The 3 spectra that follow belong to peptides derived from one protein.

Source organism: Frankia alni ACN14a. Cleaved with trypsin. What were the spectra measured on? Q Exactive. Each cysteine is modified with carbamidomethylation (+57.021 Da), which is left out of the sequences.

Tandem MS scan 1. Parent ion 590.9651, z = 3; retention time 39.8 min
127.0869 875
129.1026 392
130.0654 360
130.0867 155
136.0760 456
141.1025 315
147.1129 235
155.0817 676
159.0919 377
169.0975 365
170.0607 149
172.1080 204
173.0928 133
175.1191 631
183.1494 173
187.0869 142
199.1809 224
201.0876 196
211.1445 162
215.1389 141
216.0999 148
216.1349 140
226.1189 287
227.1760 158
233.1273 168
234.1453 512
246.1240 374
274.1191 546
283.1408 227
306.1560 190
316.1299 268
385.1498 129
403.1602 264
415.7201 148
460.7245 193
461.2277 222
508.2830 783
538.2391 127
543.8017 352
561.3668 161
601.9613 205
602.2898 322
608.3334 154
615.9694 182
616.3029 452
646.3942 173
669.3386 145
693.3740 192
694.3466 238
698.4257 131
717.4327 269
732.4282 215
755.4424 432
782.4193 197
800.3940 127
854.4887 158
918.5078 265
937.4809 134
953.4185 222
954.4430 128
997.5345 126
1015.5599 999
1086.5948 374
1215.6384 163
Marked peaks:
127.0869,a2
129.1026,y1-H2O
130.0867,y1-NH3
136.0760,immonium Y
141.1025,AP-CO internal
147.1129,y1
155.0817,b2
159.0919,immonium W
169.0975,AP internal
173.0928,EA-CO internal
199.1809,LI-CO internal
201.0876,EA internal
215.1389,TL internal
216.0999,QS internal
216.1349,y2-H2O
226.1189,PQ internal
227.1760,LI internal
234.1453,y2
246.1240,SW-CO internal
274.1191,SW internal
283.1408,b3
316.1299,WE internal
385.1498,SWE-H2O internal
403.1602,SWE internal
508.2830,y9++
538.2391,b5-H2O
543.8017,y10++
561.3668,y5
669.3386,PYGHTL internal
698.4257,y6
755.4424,y7
800.3940,y14-NH3++
918.5078,y8
1015.5599,y9
1086.5948,y10
1215.6384,y11
Rank 1: GPQSWEAPYGHTLISK
ID confidence: 0.99

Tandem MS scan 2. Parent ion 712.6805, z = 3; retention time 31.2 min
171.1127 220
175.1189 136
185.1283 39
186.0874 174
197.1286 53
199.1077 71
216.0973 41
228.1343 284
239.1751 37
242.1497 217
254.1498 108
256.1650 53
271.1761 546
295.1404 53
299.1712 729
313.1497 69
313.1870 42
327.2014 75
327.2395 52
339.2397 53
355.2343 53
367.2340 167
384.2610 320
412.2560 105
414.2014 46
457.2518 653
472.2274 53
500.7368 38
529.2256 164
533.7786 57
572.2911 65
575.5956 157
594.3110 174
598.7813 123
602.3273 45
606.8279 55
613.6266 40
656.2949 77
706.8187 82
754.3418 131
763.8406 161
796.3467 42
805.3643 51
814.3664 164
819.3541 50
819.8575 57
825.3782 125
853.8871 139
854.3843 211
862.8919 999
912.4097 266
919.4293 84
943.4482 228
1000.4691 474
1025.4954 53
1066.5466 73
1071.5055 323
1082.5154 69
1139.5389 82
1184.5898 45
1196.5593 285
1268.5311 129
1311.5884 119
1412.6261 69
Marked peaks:
171.1127,b2
175.1189,y1
185.1283,AL internal
186.0874,GQ internal
199.1077,PT internal
216.0973,TN internal
228.1343,b3
271.1761,a4
295.1404,PTN-H2O internal
299.1712,b4
313.1497,PTN internal
384.2610,a5
412.2560,b5
414.2014,PTNT internal
457.2518,y4
529.2256,PTNTD internal
594.3110,y5
598.7813,y12++
656.2949,y13++
706.8187,y14++
754.3418,y6
763.8406,y15++
805.3643,y16-H2O++
814.3664,y16++
825.3782,y7
853.8871,y17-H2O++
854.3843,y17-NH3++
862.8919,y17++
912.4097,y8
919.4293,y18++
1025.4954,y9
1082.5154,y10
1139.5389,y11
1196.5593,y12
1311.5884,y13
1412.6261,y14
Rank 1: LGGALPTNTDGGGLSACHPGQR
ID confidence: 0.99
Likely co-fragmented peptide: VAALAGPEDEQAVR (2+, m/z 713.37): b3 242.1497, b4 355.2343, y5 602.3273, y8 943.4482, y9 1000.4691, y10 1071.5055, y11 1184.5898

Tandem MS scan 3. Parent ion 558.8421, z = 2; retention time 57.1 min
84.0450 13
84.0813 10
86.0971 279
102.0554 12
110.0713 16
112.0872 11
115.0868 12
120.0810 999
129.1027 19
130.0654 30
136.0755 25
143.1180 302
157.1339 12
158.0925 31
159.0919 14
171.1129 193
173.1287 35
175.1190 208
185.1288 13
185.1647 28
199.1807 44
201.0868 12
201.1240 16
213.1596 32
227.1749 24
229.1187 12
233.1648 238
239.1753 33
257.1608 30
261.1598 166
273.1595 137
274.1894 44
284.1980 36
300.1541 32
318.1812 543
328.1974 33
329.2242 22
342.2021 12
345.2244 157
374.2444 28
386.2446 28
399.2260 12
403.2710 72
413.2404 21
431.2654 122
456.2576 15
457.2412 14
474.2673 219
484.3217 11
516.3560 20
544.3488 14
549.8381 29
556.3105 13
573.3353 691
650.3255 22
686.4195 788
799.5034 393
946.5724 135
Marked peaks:
84.0450,immonium E-H2O
86.0971,immonium L/I
102.0554,immonium E
112.0872,immonium R-NH3
120.0810,immonium F
143.1180,a2
158.0925,y1-NH3
171.1129,b2
175.1190,y1
185.1647,IV-CO internal
199.1807,LI-CO internal
201.0868,EA internal
201.1240,VE-CO internal
213.1596,IV internal
227.1749,LI internal
229.1187,VE internal
233.1648,LF-CO internal
257.1608,y2-NH3
261.1598,LF internal
274.1894,y2
300.1541,VEA internal
318.1812,b3
328.1974,y3-NH3
342.2021,IVE internal
345.2244,y3
374.2444,LFL internal
399.2260,VEAV internal
403.2710,a4
413.2404,IVEA internal
431.2654,b4
456.2576,y4-H2O
457.2412,y4-NH3
474.2673,y4
516.3560,a5
544.3488,b5
549.8381,parent-H2O++
556.3105,y5-NH3
573.3353,y5
686.4195,y6
799.5034,y7
946.5724,y8
Rank 1: GLFLIVEAVR
ID confidence: 0.99

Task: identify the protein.
Thiolase (FRAAL3420, Q0RK94).

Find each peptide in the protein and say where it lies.
GPQSWEAPYGHTLISK (128-143), LGGALPTNTDGGGLSACHPGQR (313-334), GLFLIVEAVR (335-344).

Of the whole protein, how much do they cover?
The protein has 381 residues and they cover 48 of them (13%).